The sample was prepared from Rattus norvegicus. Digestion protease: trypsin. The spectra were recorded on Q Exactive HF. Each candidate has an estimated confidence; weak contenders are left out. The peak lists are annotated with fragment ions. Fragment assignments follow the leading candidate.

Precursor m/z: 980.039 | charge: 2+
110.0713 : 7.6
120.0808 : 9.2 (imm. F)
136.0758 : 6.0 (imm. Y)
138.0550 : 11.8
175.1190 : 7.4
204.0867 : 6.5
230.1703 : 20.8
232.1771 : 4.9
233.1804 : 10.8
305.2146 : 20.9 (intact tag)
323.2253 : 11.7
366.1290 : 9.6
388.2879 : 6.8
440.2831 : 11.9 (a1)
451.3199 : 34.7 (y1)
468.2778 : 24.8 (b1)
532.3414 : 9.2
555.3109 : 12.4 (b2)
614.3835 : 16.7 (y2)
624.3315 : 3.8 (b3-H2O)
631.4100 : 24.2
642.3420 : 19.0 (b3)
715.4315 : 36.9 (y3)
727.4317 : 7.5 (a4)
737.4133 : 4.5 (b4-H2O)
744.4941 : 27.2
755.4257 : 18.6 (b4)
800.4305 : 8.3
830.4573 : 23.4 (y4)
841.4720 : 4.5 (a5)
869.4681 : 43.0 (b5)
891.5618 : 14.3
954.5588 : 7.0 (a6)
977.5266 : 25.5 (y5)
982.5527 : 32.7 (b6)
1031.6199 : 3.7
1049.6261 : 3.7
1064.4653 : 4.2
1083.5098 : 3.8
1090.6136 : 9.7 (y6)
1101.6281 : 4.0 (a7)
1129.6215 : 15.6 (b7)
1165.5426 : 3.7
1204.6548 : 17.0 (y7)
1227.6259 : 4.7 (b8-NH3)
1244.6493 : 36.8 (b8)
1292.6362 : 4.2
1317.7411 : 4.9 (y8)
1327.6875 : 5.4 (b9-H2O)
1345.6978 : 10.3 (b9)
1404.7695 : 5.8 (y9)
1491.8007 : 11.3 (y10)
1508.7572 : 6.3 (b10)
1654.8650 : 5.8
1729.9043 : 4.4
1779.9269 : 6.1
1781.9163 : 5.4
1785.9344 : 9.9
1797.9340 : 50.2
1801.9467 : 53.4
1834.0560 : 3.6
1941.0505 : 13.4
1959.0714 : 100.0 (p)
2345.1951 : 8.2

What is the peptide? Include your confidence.
[+304.2071]-YSSLNLFDTYK[+304.2071]
Match confidence: 99%

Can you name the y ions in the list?
y1, y2, y3, y4, y5, y6, y7, y8, y9 and y10.